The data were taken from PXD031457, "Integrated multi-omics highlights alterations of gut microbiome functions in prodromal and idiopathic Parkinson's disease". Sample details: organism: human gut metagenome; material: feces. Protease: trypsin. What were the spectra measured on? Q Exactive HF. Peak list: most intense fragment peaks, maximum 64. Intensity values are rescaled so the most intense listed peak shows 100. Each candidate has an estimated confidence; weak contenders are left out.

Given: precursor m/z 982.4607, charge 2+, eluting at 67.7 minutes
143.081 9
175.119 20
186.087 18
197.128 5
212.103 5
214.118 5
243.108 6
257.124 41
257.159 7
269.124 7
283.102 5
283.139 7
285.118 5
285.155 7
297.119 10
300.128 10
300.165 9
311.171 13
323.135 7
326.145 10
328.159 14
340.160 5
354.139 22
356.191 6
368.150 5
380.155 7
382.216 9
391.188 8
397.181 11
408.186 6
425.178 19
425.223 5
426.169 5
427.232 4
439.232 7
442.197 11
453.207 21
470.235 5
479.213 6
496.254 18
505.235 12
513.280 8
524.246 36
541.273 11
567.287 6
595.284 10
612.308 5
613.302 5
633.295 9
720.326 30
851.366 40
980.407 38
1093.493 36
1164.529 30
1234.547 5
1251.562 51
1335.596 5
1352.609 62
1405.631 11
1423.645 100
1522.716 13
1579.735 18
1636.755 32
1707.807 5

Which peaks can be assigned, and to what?
175.119 (y1); 391.188 (y3); 505.235 (y4); 633.295 (y5); 720.326 (y6); 851.366 (y7); 980.407 (y8); 1093.493 (y9); 1164.529 (y10); 1251.562 (y11); 1352.609 (y12); 1423.645 (y13); 1522.716 (y14); 1579.735 (y15); 1636.755 (y16); 1707.807 (y17); 143.081 (b2); 257.124 (b3); 328.159 (b4); 541.273 (b7); 612.308 (b8); 1405.631 (y13-18); 425.178 (b6-17); 524.246 (b7-17); 595.284 (b8-17); 300.165 (a4); 513.280 (a7); 186.087 (internal AN); 214.118 (internal GGV); 243.108 (internal QN); 285.155 (internal AGGV); 300.128 (internal NAGG)

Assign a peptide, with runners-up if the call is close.
1. AANAGGVATSALEMSQNSER: very strong, 99%

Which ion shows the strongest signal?
For m/z 1423.645, the assignment is y13: the last 13 residues (ATSALEMSQNSER), charge 1+.

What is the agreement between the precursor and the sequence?
The calculated m/z comes out at 982.4605, for an error of +0.2 ppm.

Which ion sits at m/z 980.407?
The peak at m/z 980.407 is y8: the last 8 residues (EMSQNSER), charge 1+.